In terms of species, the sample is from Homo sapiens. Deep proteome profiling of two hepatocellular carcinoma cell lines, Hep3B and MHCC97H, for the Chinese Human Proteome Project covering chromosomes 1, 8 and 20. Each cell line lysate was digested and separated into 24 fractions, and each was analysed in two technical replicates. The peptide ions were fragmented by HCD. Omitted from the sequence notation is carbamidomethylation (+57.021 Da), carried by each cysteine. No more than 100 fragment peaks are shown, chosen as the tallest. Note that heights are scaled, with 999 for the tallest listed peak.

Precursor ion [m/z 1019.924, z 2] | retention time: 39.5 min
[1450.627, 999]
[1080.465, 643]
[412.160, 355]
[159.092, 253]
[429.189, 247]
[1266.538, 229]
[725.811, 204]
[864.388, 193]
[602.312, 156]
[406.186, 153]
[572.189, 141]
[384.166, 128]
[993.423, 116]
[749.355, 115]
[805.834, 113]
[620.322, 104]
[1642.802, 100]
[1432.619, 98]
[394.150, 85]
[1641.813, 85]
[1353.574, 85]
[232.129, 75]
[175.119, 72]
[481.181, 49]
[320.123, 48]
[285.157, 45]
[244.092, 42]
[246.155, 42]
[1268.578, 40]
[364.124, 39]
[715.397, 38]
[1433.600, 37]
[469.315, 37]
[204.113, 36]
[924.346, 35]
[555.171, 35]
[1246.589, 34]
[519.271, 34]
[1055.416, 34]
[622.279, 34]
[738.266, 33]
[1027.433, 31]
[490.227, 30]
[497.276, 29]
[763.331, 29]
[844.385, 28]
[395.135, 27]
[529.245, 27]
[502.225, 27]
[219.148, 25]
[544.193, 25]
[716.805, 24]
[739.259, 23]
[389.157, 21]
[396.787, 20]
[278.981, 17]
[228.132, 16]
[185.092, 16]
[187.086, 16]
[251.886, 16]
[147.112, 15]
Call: QNWCPSWSEDETLCAR, probability 99%
Modifications: only the fixed ones; Calculated monoisotopic mass: 2037.8309 Da; Precursor neutral mass: 2037.833 Da; Residues the ladder does not order: Q1-W3
Assignments: y1 175.12, y2 246.16, y3 406.19, y4 519.27, y5 620.32, y6 749.36, y7 864.39, y8 993.42, y9 1080.47, y10 1266.54, y11 1353.57, y12 1450.63, y12++ 725.81, y13++ 805.83, b3 429.19, y3-NH3 389.16, y5-H2O 602.31, y12-H2O 1432.62, y12-NH3 1433.60, y12-H2O++ 716.81, b3-NH3 412.16, b4-NH3 572.19, internal PS 185.09, imm. W 159.09